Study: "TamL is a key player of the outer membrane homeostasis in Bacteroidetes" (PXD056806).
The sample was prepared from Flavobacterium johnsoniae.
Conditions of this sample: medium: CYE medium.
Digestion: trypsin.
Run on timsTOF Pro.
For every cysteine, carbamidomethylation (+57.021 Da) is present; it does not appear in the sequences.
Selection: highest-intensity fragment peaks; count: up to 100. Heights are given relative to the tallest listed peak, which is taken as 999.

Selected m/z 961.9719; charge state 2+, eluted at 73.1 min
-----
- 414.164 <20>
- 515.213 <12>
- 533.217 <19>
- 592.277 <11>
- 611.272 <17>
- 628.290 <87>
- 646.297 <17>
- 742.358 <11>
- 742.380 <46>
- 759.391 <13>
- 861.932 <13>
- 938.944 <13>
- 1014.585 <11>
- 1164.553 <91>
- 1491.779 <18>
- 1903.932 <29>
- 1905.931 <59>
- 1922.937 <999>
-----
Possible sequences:
* NSTETIIPDVSKDDFNK: 90%
PTMs: none
Formula: C82H131N21O32
Calculated mass: 1921.9269 Da
Backbone bonds with an ion: 4 of 16
Observed mass: 1921.929 Da
Cleavage: one end was not made by the enzyme
Fragment ions:
  1164.55 y10+
  1491.78 y13+
  533.22 b5+
  646.30 b6+
  759.39 b7+
  414.16 b4-H2O+
  515.21 b5-H2O+
  628.29 b6-H2O+
  742.36 b7-NH3+
  1922.94 p+